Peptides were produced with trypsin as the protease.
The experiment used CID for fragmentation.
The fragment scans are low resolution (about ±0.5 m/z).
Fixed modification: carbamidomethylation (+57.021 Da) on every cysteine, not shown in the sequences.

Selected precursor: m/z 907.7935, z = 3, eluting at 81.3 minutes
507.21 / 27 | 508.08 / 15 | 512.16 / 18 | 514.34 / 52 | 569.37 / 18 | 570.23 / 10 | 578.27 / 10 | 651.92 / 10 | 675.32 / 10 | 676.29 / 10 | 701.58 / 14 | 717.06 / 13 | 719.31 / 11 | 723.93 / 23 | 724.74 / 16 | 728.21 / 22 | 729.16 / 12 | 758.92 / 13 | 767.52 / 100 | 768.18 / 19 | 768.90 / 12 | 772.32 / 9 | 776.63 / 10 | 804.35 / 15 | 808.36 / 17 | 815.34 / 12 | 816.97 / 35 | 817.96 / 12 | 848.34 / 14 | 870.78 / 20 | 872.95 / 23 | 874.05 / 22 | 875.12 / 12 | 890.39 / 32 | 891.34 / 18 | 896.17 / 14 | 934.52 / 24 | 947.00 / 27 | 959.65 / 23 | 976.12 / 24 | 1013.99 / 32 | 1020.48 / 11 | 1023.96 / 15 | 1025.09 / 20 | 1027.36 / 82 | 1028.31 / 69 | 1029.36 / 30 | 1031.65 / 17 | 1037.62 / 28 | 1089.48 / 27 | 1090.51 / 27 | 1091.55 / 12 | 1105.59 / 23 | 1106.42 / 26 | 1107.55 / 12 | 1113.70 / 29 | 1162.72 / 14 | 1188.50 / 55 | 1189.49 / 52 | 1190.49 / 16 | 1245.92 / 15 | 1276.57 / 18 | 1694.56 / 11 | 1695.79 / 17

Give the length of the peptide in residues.
The peptide is 26 residues long.

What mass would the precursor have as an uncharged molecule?
2720.359 Da = 3 × (m/z − 1.00728).

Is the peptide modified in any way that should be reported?
No.

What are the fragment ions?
{"728.21": "y7", "815.34": "y8", "1027.36": "y10", "514.34": "y10 2+", "578.27": "y11 2+", "651.92": "y12 2+", "723.93": "y14 2+", "767.52": "y15 2+", "816.97": "y16 2+", "959.65": "y19 2+", "1023.96": "y20 2+", "1105.59": "y21 2+", "1276.57": "y24 2+", "512.16": "b5", "675.32": "b6", "804.35": "b7", "1089.48": "b10", "1188.50": "b11", "848.34": "b16 2+", "729.16": "y7 isotope", "1189.49": "b11 isotope"}

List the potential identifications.
AVDLLYETALVSSGFQPDSPAELGNK, near certain, 99%

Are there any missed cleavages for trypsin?
No missed cleavages.

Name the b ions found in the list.
b5, b6, b7, b10, b11 and b16.